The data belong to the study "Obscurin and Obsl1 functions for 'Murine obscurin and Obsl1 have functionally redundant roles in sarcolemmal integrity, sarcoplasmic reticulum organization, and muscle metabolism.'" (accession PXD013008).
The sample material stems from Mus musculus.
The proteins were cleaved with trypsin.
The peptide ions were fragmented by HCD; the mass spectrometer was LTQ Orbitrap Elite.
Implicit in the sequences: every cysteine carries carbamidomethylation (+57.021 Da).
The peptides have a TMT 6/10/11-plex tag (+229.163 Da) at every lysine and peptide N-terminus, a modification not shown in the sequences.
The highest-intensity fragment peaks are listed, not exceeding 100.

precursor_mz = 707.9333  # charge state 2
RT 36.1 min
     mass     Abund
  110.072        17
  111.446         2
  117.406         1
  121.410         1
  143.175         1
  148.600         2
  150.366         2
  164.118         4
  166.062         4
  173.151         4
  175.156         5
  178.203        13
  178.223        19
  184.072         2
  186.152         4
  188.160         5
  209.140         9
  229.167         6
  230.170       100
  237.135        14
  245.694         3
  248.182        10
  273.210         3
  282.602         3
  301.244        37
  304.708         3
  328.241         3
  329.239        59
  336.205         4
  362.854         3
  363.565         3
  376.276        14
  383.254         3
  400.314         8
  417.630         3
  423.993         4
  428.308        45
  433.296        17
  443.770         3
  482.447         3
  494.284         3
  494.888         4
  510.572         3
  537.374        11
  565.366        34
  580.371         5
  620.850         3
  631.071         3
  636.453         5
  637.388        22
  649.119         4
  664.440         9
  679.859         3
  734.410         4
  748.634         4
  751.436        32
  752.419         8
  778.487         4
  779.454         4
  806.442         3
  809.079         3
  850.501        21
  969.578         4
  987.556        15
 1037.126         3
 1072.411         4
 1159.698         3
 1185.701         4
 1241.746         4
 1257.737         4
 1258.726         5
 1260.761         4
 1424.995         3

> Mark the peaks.
tag ion at 230.170, b1 at 329.239, b2 at 428.308, a1 at 301.244, b3 at 565.366, y5 at 751.436, y4 at 637.388, y6 at 850.501, immonium H at 110.072, y2 at 433.296, y7 at 987.556, y1 at 376.276, VH internal at 237.135, a3 at 537.374, b4 at 664.440, VH-CO internal at 209.140, a2 at 400.314, y3 at 580.371, y5-NH3 at 734.410, VHV internal at 336.205, y7 2+ at 494.284

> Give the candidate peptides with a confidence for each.
1. VVHVNGFGK (prob. 99%)

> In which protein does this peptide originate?
Dihydrolipoyl dehydrogenase, mitochondrial (Dld, O08749), residues 147 to 155.

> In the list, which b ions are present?
b1, b2, b3 and b4.

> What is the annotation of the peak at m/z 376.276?
m/z 376.276 is assigned as y1, that is, the last residue (K), charge 1+.